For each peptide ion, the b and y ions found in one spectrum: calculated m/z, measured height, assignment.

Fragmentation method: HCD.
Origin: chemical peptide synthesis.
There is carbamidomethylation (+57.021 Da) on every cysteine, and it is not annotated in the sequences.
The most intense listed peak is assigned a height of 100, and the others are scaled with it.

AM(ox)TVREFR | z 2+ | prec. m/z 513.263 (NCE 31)
mass:175.119 | height:23 | label:y1
mass:219.080 | height:7 | label:b2
mass:304.169 | height:2 | label:y4²⁺
mass:320.127 | height:2 | label:b3
mass:322.187 | height:100 | label:y2
mass:353.703 | height:6 | label:y5²⁺
mass:404.227 | height:10 | label:y6²⁺
mass:451.230 | height:9 | label:y3
mass:575.297 | height:3 | label:b5
mass:704.340 | height:23 | label:b6
mass:807.447 | height:2 | label:y6
mass:851.408 | height:5 | label:b7

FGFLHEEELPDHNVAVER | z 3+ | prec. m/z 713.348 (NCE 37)
mass:175.119 | height:53 | label:y1
mass:205.097 | height:27 | label:b2
mass:304.162 | height:10 | label:y2
mass:352.166 | height:35 | label:b3
mass:403.230 | height:15 | label:y3
mass:412.722 | height:48 | label:y7²⁺
mass:470.236 | height:10 | label:y8²⁺
mass:474.267 | height:56 | label:y4
mass:518.762 | height:48 | label:y9²⁺
mass:573.336 | height:61 | label:y5
mass:575.304 | height:18 | label:y10²⁺
mass:602.309 | height:16 | label:b5
mass:687.378 | height:100 | label:y6
mass:704.347 | height:3 | label:y12²⁺
mass:726.333 | height:8 | label:b12²⁺
mass:731.351 | height:22 | label:b6
mass:768.868 | height:10 | label:y13²⁺
mass:783.355 | height:3 | label:b13²⁺
mass:824.437 | height:69 | label:y7
mass:837.398 | height:13 | label:y14²⁺
mass:860.394 | height:16 | label:b7
mass:939.464 | height:27 | label:y8
mass:989.436 | height:41 | label:b8
mass:1036.517 | height:89 | label:y9
mass:1102.520 | height:28 | label:b9
mass:1149.601 | height:13 | label:y10
mass:1278.644 | height:4 | label:y11
mass:1314.600 | height:9 | label:b11
mass:1407.686 | height:8 | label:y12
mass:1536.729 | height:4 | label:y13

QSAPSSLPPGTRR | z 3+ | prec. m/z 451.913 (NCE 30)
mass:175.119 | height:16 | label:y1
mass:216.098 | height:9 | label:b2
mass:287.135 | height:6 | label:b3
mass:293.675 | height:7 | label:y5²⁺
mass:342.201 | height:60 | label:y6²⁺
mass:398.743 | height:8 | label:y7²⁺
mass:442.259 | height:24 | label:y8²⁺
mass:485.775 | height:61 | label:y9²⁺
mass:489.289 | height:1 | label:y4
mass:534.301 | height:100 | label:y10²⁺
mass:569.820 | height:33 | label:y11²⁺
mass:586.342 | height:16 | label:y5
mass:613.336 | height:21 | label:y12²⁺
mass:683.395 | height:22 | label:y6

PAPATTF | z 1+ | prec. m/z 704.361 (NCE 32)
mass:169.097 | height:40 | label:b2
mass:266.150 | height:10 | label:b3
mass:267.134 | height:10 | label:y2
mass:337.187 | height:20 | label:b4
mass:368.182 | height:11 | label:y3
mass:438.235 | height:10 | label:b5
mass:536.271 | height:100 | label:y5
mass:539.282 | height:7 | label:b6
mass:607.309 | height:8 | label:y6

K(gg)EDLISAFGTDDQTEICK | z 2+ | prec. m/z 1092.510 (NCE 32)
mass:307.143 | height:50 | label:y2
mass:372.188 | height:25 | label:b2
mass:420.228 | height:21 | label:y3
mass:487.215 | height:36 | label:b3
mass:549.270 | height:31 | label:y4
mass:600.299 | height:47 | label:b4
mass:646.312 | height:11 | label:b11²⁺
mass:650.318 | height:27 | label:y5
mass:713.383 | height:28 | label:b5
mass:778.376 | height:22 | label:y6
mass:800.415 | height:11 | label:b6
mass:871.452 | height:23 | label:b7
mass:893.403 | height:25 | label:y7
mass:1008.430 | height:21 | label:y8
mass:1018.520 | height:16 | label:b8
mass:1109.478 | height:13 | label:y9
mass:1166.499 | height:54 | label:y10
mass:1313.568 | height:54 | label:y11
mass:1384.605 | height:28 | label:y12
mass:1471.637 | height:100 | label:y13
mass:1584.721 | height:21 | label:y14

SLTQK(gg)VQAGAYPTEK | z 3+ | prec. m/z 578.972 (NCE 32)
mass:147.113 | height:9 | label:y1
mass:201.123 | height:30 | label:b2
mass:237.632 | height:2 | label:y4²⁺
mass:276.155 | height:9 | label:y2
mass:302.171 | height:7 | label:b3
mass:319.163 | height:3 | label:y5²⁺
mass:377.203 | height:8 | label:y3
mass:383.193 | height:2 | label:y7²⁺
mass:430.230 | height:4 | label:b4
mass:474.256 | height:100 | label:y4
mass:637.319 | height:32 | label:y5
mass:653.344 | height:6 | label:y11²⁺
mass:672.367 | height:7 | label:b5
mass:708.356 | height:20 | label:y6
mass:765.378 | height:58 | label:y7
mass:767.897 | height:7 | label:y13²⁺
mass:771.436 | height:7 | label:b6
mass:836.415 | height:60 | label:y8
mass:899.495 | height:3 | label:b7
mass:964.473 | height:23 | label:y9
mass:1063.542 | height:14 | label:y10
mass:1305.680 | height:5 | label:y11

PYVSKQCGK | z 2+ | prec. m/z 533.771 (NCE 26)
mass:147.113 | height:6 | label:y1
mass:204.134 | height:4 | label:y2
mass:261.123 | height:74 | label:b2
mass:360.192 | height:19 | label:b3
mass:364.165 | height:5 | label:y3
mass:403.713 | height:12 | label:y7²⁺
mass:447.224 | height:4 | label:b4
mass:485.245 | height:35 | label:y8²⁺
mass:492.223 | height:10 | label:y4
mass:620.318 | height:6 | label:y5
mass:707.350 | height:79 | label:y6
mass:806.419 | height:100 | label:y7
mass:920.429 | height:4 | label:b8
mass:969.482 | height:32 | label:y8

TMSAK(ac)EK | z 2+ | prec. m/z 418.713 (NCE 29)
mass:147.113 | height:23 | label:y1
mass:233.095 | height:10 | label:b2
mass:276.155 | height:7 | label:y2
mass:446.261 | height:14 | label:y3
mass:517.298 | height:10 | label:y4
mass:604.330 | height:100 | label:y5
mass:735.371 | height:9 | label:y6